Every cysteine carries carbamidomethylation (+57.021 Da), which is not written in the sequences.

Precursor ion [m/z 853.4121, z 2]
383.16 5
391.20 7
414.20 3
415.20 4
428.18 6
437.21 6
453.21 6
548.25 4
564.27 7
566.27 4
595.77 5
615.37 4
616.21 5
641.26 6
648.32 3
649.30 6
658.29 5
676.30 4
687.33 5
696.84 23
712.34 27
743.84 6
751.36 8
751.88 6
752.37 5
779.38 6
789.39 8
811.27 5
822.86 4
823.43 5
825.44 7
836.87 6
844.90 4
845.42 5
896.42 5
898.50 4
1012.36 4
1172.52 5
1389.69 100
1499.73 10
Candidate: TSQPPNQQLPSHSER
Probability correct: 60%
Alternative assignments: anything else, probability 40%
Interpreted peaks:
y12	1389.69
y6	712.34
y13-H2O	1499.73
p-NH3 2+	844.90
b4	414.20

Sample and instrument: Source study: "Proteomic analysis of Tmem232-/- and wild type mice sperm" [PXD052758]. The sample was prepared from Mus musculus. Experimental condition: material: sperm from caudal epididymis; time: 8 weeks old; multiplexed genotypes: Tmem232 knockout and wild type. Protease: trypsin. The experiment used timsTOF Pro as its mass spectrometer. These are deconvoluted peaks, so an ion of higher charge, the precursor included, can appear at its 1+ m/z.